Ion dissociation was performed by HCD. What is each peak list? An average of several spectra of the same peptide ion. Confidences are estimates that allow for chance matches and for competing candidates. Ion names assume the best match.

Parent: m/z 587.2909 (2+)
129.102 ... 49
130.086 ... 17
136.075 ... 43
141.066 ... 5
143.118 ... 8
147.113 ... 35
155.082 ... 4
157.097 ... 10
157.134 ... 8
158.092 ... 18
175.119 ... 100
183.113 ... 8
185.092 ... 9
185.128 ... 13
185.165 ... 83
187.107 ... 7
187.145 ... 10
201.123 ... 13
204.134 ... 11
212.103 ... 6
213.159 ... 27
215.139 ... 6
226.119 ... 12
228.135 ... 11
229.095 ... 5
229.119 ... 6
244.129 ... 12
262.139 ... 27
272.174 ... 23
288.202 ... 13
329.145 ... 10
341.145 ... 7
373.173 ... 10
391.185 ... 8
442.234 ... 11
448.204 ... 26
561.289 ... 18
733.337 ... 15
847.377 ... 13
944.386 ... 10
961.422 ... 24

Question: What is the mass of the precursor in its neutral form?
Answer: Take the m/z, subtract 1.00728, multiply what remains by 2, and you get 1172.567 Da.

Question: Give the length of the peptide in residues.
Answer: Number of residues: 11.

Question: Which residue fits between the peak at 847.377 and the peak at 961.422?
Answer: The residue mass of asparagine (N) is 114.043, which matches the gap of 114.045.

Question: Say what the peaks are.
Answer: [(147.113, "y1 +K"), (262.139, "y2 +N[+0.9840]"), (391.185, "y3 +E"), (448.204, "y4 +G"), (561.289, "y5 +L"), (733.337, "y7 +GD"), (847.377, "y8 +N"), (961.422, "y9 +N"), (213.159, "b2 +VL"), (129.102, "y1-H2O"), (130.086, "y1-NH3"), (244.129, "y2-H2O"), (373.173, "y3-H2O"), (944.386, "y9-NH3"), (185.165, "a2"), (201.123, "internal DL-CO"), (228.135, "internal LN"), (229.095, "internal NN"), (229.119, "internal DL")]

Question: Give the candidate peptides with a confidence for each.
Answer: VLNNGDLGEN[+0.9840]K, 99%

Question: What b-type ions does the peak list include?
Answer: b2.

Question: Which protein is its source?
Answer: Pyruvate kinase I (pykF, P0AD61), residues 146 to 156.

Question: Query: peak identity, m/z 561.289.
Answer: The m/z 561.289 peak is y5, meaning the last 5 residues (LGENK), charge 1+.